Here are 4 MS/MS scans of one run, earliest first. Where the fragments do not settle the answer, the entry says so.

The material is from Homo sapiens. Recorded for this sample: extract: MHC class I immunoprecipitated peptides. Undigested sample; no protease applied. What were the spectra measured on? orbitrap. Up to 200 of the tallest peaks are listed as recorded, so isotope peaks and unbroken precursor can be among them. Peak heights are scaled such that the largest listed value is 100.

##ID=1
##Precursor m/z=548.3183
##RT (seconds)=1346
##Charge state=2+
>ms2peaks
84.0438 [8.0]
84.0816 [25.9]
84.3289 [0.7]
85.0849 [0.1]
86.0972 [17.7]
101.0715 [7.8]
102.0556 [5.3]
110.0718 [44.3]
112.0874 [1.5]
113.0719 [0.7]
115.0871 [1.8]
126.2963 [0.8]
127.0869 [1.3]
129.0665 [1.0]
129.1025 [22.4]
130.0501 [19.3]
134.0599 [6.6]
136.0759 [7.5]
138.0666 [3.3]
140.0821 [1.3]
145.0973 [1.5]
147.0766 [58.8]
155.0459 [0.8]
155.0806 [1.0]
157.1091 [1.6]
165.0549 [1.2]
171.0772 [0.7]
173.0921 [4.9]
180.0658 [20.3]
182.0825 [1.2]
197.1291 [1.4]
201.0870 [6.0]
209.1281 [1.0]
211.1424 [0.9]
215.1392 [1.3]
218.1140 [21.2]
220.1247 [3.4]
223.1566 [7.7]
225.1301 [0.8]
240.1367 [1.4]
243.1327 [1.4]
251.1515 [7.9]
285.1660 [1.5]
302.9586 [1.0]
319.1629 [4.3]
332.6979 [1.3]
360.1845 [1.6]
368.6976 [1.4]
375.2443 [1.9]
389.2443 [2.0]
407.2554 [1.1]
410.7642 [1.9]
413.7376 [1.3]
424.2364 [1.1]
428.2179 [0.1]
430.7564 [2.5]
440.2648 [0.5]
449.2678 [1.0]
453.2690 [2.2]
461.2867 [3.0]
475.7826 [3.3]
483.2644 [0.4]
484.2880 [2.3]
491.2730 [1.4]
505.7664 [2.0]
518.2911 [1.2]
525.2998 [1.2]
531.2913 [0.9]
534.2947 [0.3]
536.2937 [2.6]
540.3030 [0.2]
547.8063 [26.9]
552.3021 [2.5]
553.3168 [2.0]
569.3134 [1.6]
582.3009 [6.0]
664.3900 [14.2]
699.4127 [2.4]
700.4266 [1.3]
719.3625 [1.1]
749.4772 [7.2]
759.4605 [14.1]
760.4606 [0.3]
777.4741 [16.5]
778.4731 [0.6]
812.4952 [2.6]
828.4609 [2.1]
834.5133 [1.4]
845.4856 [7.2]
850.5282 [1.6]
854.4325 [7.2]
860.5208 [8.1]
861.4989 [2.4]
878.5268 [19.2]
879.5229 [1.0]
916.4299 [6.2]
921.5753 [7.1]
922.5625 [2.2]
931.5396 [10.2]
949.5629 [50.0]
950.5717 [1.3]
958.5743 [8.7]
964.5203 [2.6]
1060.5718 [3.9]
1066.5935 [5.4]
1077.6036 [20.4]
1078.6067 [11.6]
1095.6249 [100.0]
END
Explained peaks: 147.0766 y1 | 218.1140 y2 | 319.1629 y3 | 845.4856 y7 | 958.5743 y8 | 251.1515 b2 | 407.2554 b3 | 536.2937 b4 | 664.3900 b5 | 332.6979 b5²⁺ | 777.4741 b6 | 389.2443 b6²⁺ | 878.5268 b7 | 949.5629 b8 | 129.0665 y1-H2O | 130.0501 y1-NH3 | 201.0870 y2-NH3 | 828.4609 y7-NH3 | 518.2911 b4-H2O | 759.4605 b6-H2O | 860.5208 b7-H2O | 861.4989 b7-NH3 | 430.7564 b7-H2O²⁺ | 931.5396 b8-H2O | 223.1566 a2 | 749.4772 a6 | 850.5282 a7 | 1095.6249 p | 145.0973 internal TA-CO | 155.0806 internal TA-H2O | 173.0921 internal TA | 197.1291 internal IT-H2O | 215.1392 internal IT | 84.0438 imm E-H2O | 84.0816 imm K-NH3 | 86.0972 imm L/I | 101.0715 imm Q | 102.0556 imm E | 110.0718 imm H | 112.0874 imm R-NH3 | 85.0849 imm K-NH3 isotope | 760.4606 b6-H2O isotope | 778.4731 b6 isotope | 879.5229 b7 isotope | 950.5717 b8 isotope
Peptide call: HLREKITAQ
ID confidence: 0.99
Runners-up: none close
Elemental formula: C47H82N16O14
Calculated monoisotopic mass: 1094.6196 Da
Share of listed intensity explained: 70%
Neutral mass: 1094.622 Da

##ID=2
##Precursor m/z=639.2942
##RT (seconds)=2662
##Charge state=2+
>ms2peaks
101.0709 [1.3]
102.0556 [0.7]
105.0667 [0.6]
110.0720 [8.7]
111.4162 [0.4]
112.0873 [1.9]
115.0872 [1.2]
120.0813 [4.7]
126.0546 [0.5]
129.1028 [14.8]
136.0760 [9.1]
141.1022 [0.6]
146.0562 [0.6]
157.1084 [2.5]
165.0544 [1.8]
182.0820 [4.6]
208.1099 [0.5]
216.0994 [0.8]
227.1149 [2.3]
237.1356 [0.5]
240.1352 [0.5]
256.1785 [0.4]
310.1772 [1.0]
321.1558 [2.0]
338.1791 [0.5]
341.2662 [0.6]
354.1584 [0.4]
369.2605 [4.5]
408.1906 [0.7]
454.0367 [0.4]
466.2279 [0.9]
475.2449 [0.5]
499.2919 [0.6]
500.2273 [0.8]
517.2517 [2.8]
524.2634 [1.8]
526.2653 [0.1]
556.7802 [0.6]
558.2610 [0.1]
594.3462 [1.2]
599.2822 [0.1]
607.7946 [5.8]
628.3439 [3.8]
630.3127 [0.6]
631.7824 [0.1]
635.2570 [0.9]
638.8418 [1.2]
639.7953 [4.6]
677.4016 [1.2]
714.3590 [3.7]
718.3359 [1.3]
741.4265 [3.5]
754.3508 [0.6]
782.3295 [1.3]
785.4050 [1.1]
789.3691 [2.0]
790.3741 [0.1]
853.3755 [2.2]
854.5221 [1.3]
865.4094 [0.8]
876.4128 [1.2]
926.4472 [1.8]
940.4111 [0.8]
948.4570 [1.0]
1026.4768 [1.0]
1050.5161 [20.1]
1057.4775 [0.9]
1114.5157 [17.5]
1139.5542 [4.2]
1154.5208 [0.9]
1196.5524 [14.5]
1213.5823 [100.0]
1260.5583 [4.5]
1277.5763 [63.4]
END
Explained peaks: 182.0820 y1 | 338.1791 y2 | 714.3590 y6 | 635.2570 b5 | 782.3295 b6 | 853.3755 b7 | 940.4111 b8 | 321.1558 y2-NH3 | 408.1906 y3-NH3 | 1057.4775 y9-CH4SO | 500.2273 b4-CH4SO | 718.3359 b6-CH4SO | 789.3691 b7-CH4SO | 1277.5763 p | 102.0556 imm E | 112.0873 imm R-NH3 | 120.0813 imm F | 136.0760 imm Y | 790.3741 b7-CH4SO isotope
Peptide call: RMM[+15.9949]EAFASRY
ID confidence: 0.50
Runners-up: RM[+15.9949]MEAFASRY (0.35)
These differ only in where the modification sits.
Neutral mass: 1276.574 Da

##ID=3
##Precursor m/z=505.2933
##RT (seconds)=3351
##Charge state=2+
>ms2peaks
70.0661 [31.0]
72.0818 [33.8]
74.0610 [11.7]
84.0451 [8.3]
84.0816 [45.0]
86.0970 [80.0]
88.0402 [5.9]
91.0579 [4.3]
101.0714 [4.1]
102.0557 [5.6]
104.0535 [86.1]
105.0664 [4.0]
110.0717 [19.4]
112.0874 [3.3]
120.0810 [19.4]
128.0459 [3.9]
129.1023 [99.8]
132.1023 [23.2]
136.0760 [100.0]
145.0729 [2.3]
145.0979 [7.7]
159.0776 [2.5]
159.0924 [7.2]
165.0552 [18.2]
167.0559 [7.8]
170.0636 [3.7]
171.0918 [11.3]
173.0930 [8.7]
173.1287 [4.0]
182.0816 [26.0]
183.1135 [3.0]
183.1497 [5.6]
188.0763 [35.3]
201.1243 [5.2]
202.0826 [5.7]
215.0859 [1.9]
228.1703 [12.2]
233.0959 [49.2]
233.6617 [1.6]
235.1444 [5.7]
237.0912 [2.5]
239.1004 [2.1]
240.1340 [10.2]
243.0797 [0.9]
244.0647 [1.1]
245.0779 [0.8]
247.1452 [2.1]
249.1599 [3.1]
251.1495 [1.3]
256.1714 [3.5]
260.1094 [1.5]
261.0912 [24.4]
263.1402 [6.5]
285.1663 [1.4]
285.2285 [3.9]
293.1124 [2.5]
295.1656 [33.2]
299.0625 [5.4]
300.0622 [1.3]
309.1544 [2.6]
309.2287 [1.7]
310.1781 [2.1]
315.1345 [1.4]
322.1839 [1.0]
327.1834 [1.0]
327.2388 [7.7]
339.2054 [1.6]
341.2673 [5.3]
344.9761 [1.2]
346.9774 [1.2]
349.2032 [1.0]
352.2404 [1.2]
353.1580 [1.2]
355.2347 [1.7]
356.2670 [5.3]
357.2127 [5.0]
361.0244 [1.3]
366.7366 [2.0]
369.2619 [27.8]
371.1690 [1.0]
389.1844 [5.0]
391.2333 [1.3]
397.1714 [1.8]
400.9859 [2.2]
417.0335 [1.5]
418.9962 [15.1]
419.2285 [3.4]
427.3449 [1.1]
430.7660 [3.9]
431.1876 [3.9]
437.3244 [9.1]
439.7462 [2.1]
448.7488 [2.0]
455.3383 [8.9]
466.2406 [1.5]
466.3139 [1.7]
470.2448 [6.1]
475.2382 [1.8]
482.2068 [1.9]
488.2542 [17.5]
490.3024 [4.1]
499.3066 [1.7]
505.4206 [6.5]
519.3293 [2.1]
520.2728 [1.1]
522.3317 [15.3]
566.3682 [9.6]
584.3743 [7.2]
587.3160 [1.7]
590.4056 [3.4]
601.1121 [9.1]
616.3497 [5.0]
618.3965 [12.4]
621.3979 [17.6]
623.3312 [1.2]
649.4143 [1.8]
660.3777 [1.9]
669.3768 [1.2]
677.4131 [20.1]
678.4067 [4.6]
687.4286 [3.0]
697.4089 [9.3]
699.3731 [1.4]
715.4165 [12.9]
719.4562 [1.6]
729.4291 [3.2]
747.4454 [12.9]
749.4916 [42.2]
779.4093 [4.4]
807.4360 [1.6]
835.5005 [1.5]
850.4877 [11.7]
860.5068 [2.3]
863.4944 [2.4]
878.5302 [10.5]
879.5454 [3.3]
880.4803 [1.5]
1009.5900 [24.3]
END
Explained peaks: 132.1023 y1 | 295.1656 y2 | 522.3317 y4 | 621.3979 y5 | 749.4916 y6 | 878.5302 y7 | 261.0912 b2 | 389.1844 b3 | 488.2542 b4 | 616.3497 b5 | 715.4165 b6 | 439.7462 b7²⁺ | 366.7366 y6-NH3²⁺ | 430.7660 y7-H2O²⁺ | 243.0797 b2-H2O | 470.2448 b4-H2O | 697.4089 b6-H2O | 349.2032 b6-H2O²⁺ | 233.0959 a2 | 228.1703 internal KV | 235.1444 internal VY-CO | 263.1402 internal VY | 327.2388 internal VKV | 339.2054 internal EKV-H2O | 356.2670 internal KVK | 357.2127 internal EKV | 391.2333 internal KVY | 455.3383 internal KVKV | 490.3024 internal VKVY | 72.0818 imm V | 84.0451 imm E-H2O | 84.0816 imm K-NH3 | 86.0970 imm L/I | 102.0557 imm E | 104.0535 imm M | 136.0760 imm Y
Peptide call: MEKVKVYL
ID confidence: 0.99
Runners-up: none close
Elemental formula: C47H80N10O12S
Calculated monoisotopic mass: 1008.5678 Da
Share of listed intensity explained: 51%
Neutral mass: 1008.572 Da

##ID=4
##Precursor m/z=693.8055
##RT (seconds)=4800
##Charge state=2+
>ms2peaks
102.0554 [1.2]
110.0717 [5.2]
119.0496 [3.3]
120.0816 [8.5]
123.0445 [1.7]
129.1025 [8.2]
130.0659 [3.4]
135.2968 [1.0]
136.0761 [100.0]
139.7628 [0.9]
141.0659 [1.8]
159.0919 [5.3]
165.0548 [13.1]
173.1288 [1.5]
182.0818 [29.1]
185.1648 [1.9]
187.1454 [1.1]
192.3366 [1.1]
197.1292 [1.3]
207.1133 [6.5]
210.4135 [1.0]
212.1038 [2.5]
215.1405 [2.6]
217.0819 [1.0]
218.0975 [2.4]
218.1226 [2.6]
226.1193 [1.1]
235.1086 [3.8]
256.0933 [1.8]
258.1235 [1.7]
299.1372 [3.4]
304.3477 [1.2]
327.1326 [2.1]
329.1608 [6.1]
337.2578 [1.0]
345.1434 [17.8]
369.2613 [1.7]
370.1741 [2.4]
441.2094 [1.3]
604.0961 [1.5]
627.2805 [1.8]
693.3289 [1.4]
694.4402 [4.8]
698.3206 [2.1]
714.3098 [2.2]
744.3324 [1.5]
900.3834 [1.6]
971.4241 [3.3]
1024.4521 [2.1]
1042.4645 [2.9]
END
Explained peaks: 182.0818 y1 | 345.1434 y2 | 744.3324 y6 | 714.3098 b8 | 900.3834 b9 | 971.4241 b10 | 1042.4645 b11 | 327.1326 y2-H2O | 141.0659 b2-H2O | 256.0933 b3-H2O | 1024.4521 b11-H2O | 207.1133 internal AY-CO | 212.1038 internal PN | 217.0819 internal TD | 235.1086 internal AY | 258.1235 internal AW | 299.1372 internal PNS | 329.1608 internal AAW | 370.1741 internal PNSA | 441.2094 internal PNSAA | 136.0761 imm Y | 159.0919 imm W
Peptide call: GTDPNSAAWAAYY
ID confidence: 0.99
Runners-up: none close
Elemental formula: C63H83N15O21
Calculated monoisotopic mass: 1385.5888 Da
Share of listed intensity explained: 72%
Neutral mass: 1385.596 Da